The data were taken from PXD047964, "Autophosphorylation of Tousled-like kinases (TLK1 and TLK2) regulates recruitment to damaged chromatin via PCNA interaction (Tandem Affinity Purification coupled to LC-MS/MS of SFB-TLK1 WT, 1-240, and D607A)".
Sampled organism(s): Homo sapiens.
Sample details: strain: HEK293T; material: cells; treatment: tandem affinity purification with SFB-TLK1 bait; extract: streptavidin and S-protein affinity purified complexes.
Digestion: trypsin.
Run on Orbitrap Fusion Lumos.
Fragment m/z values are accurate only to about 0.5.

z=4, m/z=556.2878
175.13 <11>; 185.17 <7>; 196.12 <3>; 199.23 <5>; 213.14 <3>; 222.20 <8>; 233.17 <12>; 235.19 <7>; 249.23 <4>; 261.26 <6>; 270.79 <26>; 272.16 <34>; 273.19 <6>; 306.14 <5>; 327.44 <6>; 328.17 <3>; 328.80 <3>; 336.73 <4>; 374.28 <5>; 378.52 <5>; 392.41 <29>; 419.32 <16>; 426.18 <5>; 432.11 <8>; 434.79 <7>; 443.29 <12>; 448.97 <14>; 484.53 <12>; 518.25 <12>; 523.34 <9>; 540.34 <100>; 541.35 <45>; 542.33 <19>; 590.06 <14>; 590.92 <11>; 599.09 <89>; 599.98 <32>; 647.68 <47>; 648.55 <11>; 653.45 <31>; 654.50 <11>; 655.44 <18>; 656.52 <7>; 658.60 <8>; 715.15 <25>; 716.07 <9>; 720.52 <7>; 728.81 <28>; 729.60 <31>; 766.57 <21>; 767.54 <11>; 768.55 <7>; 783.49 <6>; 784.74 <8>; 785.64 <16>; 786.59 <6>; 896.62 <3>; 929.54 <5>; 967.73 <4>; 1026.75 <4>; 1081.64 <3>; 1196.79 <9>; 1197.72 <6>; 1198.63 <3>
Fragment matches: y1 +R at 175.13; y2 +M at 306.14; y3 +H at 443.29; y3²⁺ at 222.20; y4 +P at 540.34; y4²⁺ at 270.79; y5 +L at 653.45; y5²⁺ at 327.44; y6 +L at 766.57; y7 +Y at 929.54; y8 +P at 1026.75; y13²⁺ at 784.74; b3 +RFD at 419.32; b5 +VH at 655.44; b5²⁺ at 328.17; b6 +Q at 783.49; b6²⁺ at 392.41; b7 +L at 896.62; b7²⁺ at 448.97; b8 +A at 967.73; b8²⁺ at 484.53; b9 +N at 1081.64; b10 +D at 1196.79; b10²⁺ at 599.09; b11²⁺ +P at 647.68; b11³⁺ at 432.11; b12²⁺ +Y at 728.81; b13²⁺ +L at 785.64; b10-H2O²⁺ at 590.06; b4 or b13-H2O³⁺ at 518.25; y4-NH3 or y13³⁺ at 523.34; y5 M+1 at 654.50; b5 M+1 at 656.52; y6 M+1 at 767.54; b10 M+1 at 1197.72
Possible peptides:
#1 RFDVHQLANDPYLLPHMR	0.99
PTMs: none | Molecular formula: C100H152N30O26S | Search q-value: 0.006 | Taxon: Homo sapiens | Stretches of unproven order: R1-D3, V4-H5